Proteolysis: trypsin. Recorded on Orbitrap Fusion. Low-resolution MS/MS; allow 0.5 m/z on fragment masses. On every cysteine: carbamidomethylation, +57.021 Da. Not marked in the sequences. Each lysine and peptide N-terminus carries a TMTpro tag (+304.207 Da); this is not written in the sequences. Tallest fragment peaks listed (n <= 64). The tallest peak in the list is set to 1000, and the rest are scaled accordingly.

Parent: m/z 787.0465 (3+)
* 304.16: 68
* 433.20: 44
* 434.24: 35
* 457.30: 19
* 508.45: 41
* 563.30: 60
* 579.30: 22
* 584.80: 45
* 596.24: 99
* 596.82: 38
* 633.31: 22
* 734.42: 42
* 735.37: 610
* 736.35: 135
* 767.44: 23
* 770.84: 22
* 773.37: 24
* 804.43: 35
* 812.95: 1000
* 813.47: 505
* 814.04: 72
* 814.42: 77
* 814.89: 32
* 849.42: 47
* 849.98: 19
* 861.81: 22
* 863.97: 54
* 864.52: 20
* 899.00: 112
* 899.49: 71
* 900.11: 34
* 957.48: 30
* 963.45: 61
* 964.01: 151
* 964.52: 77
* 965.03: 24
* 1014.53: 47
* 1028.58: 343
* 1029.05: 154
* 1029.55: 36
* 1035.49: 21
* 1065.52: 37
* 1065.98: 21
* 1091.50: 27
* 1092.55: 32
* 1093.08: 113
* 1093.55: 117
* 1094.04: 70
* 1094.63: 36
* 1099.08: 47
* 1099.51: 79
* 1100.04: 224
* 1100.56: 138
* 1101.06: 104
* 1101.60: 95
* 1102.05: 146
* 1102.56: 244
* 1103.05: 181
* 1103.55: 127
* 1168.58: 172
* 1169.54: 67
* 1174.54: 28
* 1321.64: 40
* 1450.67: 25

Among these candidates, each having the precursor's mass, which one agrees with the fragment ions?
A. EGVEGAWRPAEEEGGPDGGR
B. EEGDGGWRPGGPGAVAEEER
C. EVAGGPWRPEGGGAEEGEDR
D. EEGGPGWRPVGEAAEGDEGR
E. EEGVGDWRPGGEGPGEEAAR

Candidate B. How many b and y ions does each candidate match? 4 for A, 22 for B, 8 for C, 8 for D and 9 for E.

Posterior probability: 0.99
Identified fragments: 304.16 = y2+, 433.20 = y3+, 633.31 = y5+, 957.48 = y9+, 1014.53 = y10+, 1168.58 = y12+, 584.80 = y12++, 812.95 = y16++, 899.00 = y18++, 963.45 = y19++, 563.30 = b2+, 735.37 = b4+, 849.42 = b6+, 1035.49 = b7+, 596.24 = b8++, 863.97 = b15++, 1028.58 = b18++, 1093.08 = b19++, 1174.54 = b8-NH3+, 736.35 = b4+ 13C, 1169.54 = y12+ 13C